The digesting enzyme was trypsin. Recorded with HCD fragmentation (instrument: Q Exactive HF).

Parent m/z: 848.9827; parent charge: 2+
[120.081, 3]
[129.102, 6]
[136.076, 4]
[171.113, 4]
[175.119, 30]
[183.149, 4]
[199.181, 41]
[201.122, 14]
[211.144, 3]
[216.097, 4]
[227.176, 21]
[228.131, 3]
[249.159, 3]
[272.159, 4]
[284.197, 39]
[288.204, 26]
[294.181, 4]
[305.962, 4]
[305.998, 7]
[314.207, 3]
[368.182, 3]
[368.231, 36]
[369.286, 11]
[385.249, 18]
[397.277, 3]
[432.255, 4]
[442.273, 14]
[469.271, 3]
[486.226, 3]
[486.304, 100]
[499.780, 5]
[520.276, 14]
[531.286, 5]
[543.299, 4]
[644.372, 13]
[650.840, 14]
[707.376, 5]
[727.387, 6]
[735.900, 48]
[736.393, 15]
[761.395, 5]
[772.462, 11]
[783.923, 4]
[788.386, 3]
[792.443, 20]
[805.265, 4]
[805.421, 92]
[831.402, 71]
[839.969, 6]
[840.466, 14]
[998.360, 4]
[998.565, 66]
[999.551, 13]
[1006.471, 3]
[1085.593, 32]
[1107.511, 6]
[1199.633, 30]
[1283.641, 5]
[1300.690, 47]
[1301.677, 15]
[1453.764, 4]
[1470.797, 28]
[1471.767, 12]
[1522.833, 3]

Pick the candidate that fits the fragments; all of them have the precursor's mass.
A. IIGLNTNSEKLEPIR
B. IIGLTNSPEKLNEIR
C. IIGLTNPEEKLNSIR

IIGLTNSPEKLNEIR, candidate B. Looking at matched b and y ions, we get 15 for A, 20 for B and 15 for C.

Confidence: almost certain
Fragment matches: 171.113 (internal IG) | 175.119 (y(1)) | 199.181 (a(2)) | 216.097 (internal TN) | 227.176 (b(2)) | 272.159 (internal GLT) | 284.197 (b(3)) | 288.204 (y(2)) | 369.286 (a(4)) | 397.277 (b(4)) | 499.780 (y(8) 2+) | 531.286 (y(4)) | 543.299 (y(9) 2+) | 644.372 (y(5)) | 650.840 (y(11) 2+) | 707.376 (y(12) 2+) | 727.387 (y(13)-NH3 2+) | 735.900 (y(13) 2+) | 772.462 (y(6)) | 783.923 (y(14)-NH3 2+) | 792.443 (y(14) 2+) | 839.969 (parent-H2O 2+) | 840.466 (parent-NH3 2+) | 998.565 (y(8)) | 1085.593 (y(9)) | 1199.633 (y(10)) | 1283.641 (y(11)-NH3) | 1300.690 (y(11)) | 1453.764 (y(13)-NH3) | 1470.797 (y(13)) | 1522.833 (b(14))